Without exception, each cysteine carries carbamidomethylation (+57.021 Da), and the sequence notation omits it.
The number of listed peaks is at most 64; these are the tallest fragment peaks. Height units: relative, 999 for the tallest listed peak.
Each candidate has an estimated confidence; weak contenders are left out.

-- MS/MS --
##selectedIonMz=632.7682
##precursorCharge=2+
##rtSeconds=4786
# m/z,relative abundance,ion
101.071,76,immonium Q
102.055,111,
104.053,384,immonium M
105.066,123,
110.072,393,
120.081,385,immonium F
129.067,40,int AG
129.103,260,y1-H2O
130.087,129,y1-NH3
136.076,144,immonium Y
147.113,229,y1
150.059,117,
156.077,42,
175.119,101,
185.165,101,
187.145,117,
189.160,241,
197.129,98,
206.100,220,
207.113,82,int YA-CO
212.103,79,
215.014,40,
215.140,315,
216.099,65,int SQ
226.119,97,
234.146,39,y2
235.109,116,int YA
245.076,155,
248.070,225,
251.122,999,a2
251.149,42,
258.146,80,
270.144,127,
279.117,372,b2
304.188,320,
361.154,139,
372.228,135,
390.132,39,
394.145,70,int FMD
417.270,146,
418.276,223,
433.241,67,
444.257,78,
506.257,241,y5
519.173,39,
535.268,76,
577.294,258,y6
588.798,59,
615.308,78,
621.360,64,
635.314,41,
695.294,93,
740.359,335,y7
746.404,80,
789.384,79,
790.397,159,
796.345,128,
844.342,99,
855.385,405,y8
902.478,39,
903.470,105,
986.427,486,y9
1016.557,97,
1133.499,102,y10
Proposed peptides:
#1 MFMDYAGSQSK | 99%
Precursor error: -3.6 ppm
Intensity explained: 50%
Measured neutral mass: 1263.522 Da
Specificity: one end was not made by the enzyme
Residues whose order the peaks leave open: G7-Q9

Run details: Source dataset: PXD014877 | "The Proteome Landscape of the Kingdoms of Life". Experimental condition: organism: Gallus gallus; fraction: high-pH fraction 7. Digestion enzyme: trypsin. Run on Q Exactive, fragmented with HCD.